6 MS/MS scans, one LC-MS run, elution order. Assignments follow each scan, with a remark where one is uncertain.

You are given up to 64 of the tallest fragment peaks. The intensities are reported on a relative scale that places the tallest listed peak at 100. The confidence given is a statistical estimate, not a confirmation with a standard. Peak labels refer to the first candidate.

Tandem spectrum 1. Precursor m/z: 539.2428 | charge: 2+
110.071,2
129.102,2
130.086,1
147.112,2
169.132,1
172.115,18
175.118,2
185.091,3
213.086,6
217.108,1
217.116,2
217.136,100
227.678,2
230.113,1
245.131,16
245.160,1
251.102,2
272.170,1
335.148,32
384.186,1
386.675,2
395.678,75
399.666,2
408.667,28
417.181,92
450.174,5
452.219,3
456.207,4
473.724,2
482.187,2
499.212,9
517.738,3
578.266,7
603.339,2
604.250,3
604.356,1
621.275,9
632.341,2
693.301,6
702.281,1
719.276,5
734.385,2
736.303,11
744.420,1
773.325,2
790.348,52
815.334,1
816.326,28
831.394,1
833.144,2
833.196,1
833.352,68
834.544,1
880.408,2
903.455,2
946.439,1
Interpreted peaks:
- y1+ +R, 175.118
- y2+ +C[Carbamidomethyl], 335.148
- y3+ +D, 450.174
- y4+ +K[Carbamyl], 621.275
- y5+ +D, 736.303
- y6+ +P, 833.352
- y6++, 417.181
- y7+ +L, 946.439
- y7++, 473.724
- b2+ +ML, 245.131
- y4-NH3+, 604.250
- y5-NH3+, 719.276
- y6-NH3+, 816.326
- y6-NH3++, 408.667
- a2+, 217.136
- int(PD-CO), 185.091
- int(PD), 213.086
- int(PDK[Carbamyl]), 384.186
- int(PDK[Carbamyl]D), 499.212
Proposed peptide: MLPDK[Carbamyl]DC[Carbamidomethyl]R
Confidence: 0.90

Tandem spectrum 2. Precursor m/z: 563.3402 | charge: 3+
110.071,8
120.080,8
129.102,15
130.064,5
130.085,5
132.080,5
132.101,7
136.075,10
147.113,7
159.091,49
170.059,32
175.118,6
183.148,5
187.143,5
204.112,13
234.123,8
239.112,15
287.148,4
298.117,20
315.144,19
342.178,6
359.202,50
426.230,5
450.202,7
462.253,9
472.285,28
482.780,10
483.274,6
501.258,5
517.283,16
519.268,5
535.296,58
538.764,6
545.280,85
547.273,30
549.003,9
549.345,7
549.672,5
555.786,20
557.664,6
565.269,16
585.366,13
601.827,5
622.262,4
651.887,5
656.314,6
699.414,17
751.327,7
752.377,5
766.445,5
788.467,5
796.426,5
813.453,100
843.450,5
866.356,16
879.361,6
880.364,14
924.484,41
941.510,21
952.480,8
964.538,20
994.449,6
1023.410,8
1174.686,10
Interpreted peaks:
- y1+ +K, 147.113
- y3++ +IL, 187.143
- y8+, 964.538
- y8++, 482.780
- y10+ +PI, 1174.686
- y11++ +K, 651.887
- b10++, 601.827
- y1-H2O+, 129.102
- y1-NH3+, 130.085
- prec-NH3+++, 557.664
- immonium H, 110.071
Proposed peptide: ITK[Carbamyl]KPIPDEHLILK
Confidence: 0.30

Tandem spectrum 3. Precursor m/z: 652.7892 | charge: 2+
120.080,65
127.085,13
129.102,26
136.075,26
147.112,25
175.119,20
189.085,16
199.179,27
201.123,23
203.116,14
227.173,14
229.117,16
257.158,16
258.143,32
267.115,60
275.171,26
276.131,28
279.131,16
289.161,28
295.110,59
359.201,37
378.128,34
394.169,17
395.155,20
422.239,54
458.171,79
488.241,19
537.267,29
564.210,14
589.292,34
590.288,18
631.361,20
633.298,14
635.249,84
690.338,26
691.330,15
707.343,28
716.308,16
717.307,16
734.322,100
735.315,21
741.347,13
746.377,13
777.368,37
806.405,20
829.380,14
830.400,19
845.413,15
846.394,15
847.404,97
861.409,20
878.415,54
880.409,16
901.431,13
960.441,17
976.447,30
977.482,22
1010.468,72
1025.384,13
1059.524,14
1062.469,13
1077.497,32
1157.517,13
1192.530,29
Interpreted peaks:
- y1+ +R, 175.119
- y2+ +N, 289.161
- y4+ +C[Carbamidomethyl]D, 564.210
- y5+ +A, 635.249
- y6+ +V, 734.322
- y7+ +I, 847.404
- y8+ +Y, 1010.468
- b2+ +M[Oxidation]F, 295.110
- b3+ +Y, 458.171
- y6-H2O+, 716.308
- a2+, 267.115
- immonium F, 120.080
- immonium Y, 136.075
Proposed peptide: M[Oxidation]FYIVAC[Carbamidomethyl]DNR
Confidence: 0.99

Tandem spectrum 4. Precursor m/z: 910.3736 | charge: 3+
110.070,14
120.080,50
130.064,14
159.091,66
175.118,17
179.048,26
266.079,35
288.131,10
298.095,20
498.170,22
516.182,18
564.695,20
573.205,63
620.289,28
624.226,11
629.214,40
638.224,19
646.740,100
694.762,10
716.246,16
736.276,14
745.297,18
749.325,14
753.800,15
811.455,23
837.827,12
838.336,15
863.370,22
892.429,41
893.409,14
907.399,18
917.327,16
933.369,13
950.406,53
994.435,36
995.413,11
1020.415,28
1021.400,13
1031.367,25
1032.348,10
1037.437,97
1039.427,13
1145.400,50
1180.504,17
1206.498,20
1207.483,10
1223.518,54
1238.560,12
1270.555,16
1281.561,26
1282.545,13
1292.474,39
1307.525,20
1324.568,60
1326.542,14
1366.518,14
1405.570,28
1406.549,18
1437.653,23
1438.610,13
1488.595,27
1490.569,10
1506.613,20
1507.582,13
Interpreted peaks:
- y1+ +R, 175.118
- y4+ +C[Carbamidomethyl]NK[Carbamyl], 620.289
- y5+ +E, 749.325
- y6+ +N, 863.370
- y7+ +S, 950.406
- y8+ +S, 1037.437
- y9+ +W, 1223.518
- y10+ +T, 1324.568
- y11+ +L, 1437.653
- b2+ +HC[Carbamidomethyl], 298.095
- b4+ +AE, 498.170
- b5+ +M, 629.214
- b6+ +S, 716.246
- b8+ +SN, 917.327
- b9+ +N, 1031.367
- b9++, 516.182
- b10+ +N, 1145.400
- b10++, 573.205
- b11+ +F, 1292.474
- b11++, 646.740
- b12+ +L, 1405.570
- b13+ +T, 1506.613
- b13++, 753.800
- y7-NH3+, 933.369
- y8-NH3+, 1020.415
- y9-NH3+, 1206.498
- y10-NH3+, 1307.525
- b10-NH3++, 564.695
- b11-NH3++, 638.224
- b12-NH3++, 694.762
- b13-H2O+, 1488.595
- b13-NH3++, 745.297
- b14-H2O++, 837.827
- b14-NH3++, 838.336
- int(TW), 288.131
- immonium H, 110.070
- immonium F, 120.080
- immonium W, 159.091
Proposed peptide: HC[Carbamidomethyl]AEMSSNNNFLTWSSNEC[Carbamidomethyl]NK[Carbamyl]R
Confidence: 0.90

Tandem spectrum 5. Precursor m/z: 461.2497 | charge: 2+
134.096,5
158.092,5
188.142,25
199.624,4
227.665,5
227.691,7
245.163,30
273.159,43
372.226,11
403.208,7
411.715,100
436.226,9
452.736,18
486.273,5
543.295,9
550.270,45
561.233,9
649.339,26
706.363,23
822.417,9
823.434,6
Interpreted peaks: nothing assigned
Proposed peptide: unidentified

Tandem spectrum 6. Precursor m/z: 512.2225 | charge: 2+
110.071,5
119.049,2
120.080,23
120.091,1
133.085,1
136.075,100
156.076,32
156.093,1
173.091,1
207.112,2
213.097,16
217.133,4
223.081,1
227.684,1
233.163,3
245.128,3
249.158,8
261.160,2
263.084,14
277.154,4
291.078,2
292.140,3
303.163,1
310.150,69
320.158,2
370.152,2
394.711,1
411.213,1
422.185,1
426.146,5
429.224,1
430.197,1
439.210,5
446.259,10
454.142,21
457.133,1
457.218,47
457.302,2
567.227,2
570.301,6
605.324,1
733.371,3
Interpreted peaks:
- y1+ +H, 156.076
- y2+ +G, 213.097
- y3+ +P, 310.150
- y4+ +F, 457.218
- y5+ +L, 570.301
- y6+ +Y, 733.371
- b2+ +C[Pyro-carbamidomethyl]F, 291.078
- b3+ +Y, 454.142
- b4+ +L, 567.227
- y3-H2O+, 292.140
- y4-H2O+, 439.210
- a2+, 263.084
- a3+, 426.146
- int(FP-CO), 217.133
- int(LF-CO), 233.163
- int(FP), 245.128
- int(YL-CO), 249.158
- int(LF), 261.160
- int(YL), 277.154
- immonium H, 110.071
- immonium F, 120.080
- immonium Y, 136.075
Proposed peptide: C[Pyro-carbamidomethyl]FYLFPGH
Confidence: 0.75

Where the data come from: The sample under study is from Homo sapiens. Biopsy ground in liquid nitrogen, TCA/acetone precipitation, urea solubilisation, reduction/alkylation, trypsin digestion; EASY-nLC 1200 nanoflow LC, Orbitrap Exploris 480, label-free. Sample conditions: material: colon biopsy tissue; clinical group: severe ulcerative colitis; treatment: none (no infliximab history). For digestion, trypsin was used. Instrument = Orbitrap Exploris 480; fragmentation = HCD.